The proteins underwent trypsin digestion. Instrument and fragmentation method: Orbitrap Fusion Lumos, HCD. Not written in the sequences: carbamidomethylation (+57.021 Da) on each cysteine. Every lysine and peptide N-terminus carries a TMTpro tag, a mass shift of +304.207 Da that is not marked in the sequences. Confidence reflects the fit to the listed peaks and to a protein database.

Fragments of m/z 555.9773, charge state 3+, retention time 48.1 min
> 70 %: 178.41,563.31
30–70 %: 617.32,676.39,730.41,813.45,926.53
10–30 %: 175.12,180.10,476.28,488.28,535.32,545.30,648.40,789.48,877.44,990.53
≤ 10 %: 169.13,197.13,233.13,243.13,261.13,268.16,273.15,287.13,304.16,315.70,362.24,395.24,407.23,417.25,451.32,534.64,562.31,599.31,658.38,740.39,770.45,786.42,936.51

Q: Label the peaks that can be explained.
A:
563.31	b3
676.39	b4
730.41	y6
813.45	y7-CH4SO
617.32	y5
926.53	y8-CH4SO
488.28	y4
877.44	y7
476.28	b2
648.40	a4
545.30	b3-H2O
175.12	y1
789.48	b5
535.32	a3
990.53	y8
658.38	b4-H2O
261.13	int(IM(+15.99))
417.25	y3
362.24	b1
599.31	y5-H2O
233.13	int(IM(+15.99)-CO)
304.16	y2
534.64	precursor-CH4SO+++
936.51	b6
243.13	int(LE)
287.13	y2-NH3

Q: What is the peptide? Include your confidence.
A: GNSIIM(+15.99)LEALER, 0.99

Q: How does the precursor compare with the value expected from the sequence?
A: Theoretical m/z 555.9770; mass error +0.5 ppm.